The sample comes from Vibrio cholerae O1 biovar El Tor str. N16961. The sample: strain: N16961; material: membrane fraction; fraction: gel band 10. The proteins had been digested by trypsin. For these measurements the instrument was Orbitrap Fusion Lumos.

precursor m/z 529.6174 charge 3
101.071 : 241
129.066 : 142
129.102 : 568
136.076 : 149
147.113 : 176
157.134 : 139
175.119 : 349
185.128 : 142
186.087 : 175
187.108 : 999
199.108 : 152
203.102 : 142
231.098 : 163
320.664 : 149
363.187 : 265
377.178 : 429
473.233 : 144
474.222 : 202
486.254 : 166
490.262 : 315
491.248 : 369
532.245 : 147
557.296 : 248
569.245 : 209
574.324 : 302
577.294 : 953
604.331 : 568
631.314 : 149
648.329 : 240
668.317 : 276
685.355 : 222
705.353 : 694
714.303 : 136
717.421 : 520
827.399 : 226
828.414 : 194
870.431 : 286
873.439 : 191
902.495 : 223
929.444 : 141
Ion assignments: 101.071 = immonium Q | 129.102 = y1-H2O | 147.113 = y1 | 363.187 = y3 | 473.233 = y4-H2O | 474.222 = y4-NH3 | 486.254 = b4 | 491.248 = y4 | 557.296 = b5 | 604.331 = y5 | 668.317 = b6-NH3 | 685.355 = b6 | 717.421 = y6 | 870.431 = b8 | 902.495 = y8
Peptide call: KLEDAQGQLIQSEK
Est. probability: 0.99
Modifications: none | Elemental formula: C67H115N19O25 | Backbone bonds with an ion: 8 of 13 | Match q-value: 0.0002 | Source protein: histidine kinase (VC_1084, Q9KT21) | Position in protein: 158-171 | Observed mass: 1585.830 Da | Residues the ladder does not order: K1-D4, G7-Q8, S12-E13